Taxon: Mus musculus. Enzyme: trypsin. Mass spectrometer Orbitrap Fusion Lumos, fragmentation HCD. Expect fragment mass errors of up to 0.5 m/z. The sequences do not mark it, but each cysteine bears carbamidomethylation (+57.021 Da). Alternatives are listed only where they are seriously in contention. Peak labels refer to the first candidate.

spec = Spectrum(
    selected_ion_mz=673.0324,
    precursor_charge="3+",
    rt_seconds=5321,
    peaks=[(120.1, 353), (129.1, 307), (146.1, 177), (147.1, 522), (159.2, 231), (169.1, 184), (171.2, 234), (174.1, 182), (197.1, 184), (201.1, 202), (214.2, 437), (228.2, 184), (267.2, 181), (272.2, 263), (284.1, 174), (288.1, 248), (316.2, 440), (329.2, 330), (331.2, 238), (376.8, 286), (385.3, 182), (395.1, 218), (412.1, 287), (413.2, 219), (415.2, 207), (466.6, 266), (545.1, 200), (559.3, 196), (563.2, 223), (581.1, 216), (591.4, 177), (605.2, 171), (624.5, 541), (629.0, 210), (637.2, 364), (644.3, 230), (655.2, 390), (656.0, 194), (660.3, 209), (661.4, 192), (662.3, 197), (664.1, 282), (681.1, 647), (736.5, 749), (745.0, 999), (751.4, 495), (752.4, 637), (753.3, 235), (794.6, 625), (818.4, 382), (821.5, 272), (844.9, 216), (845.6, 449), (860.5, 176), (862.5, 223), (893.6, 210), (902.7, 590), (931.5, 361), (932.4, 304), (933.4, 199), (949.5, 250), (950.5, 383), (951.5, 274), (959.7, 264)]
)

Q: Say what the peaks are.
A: 129.1 -> y1-H2O, 147.1 -> y1, 197.1 -> b2-NH3, 214.2 -> b2, 329.2 -> b3, 331.2 -> y3, 412.1 -> b4-H2O, 581.1 -> y11++, 624.5 -> y12++, 660.3 -> y6, 681.1 -> y13++, 745.0 -> y14++, 794.6 -> y15++, 844.9 -> y16++, 845.6 -> y8, 902.7 -> y17++, 959.7 -> y18++

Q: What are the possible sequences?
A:
1. VNDTVQISLDSGKITDAIK - 99%

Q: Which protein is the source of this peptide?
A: 40S ribosomal protein S4 (Rps4l, Q3V1Z5), residues 156 to 174.

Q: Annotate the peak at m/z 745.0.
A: The signal at m/z 745.0 is annotated y14++: the last 14 residues (QISLDSGKITDAIK), charge 2+.

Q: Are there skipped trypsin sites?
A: 1, on the C-terminal side of K13.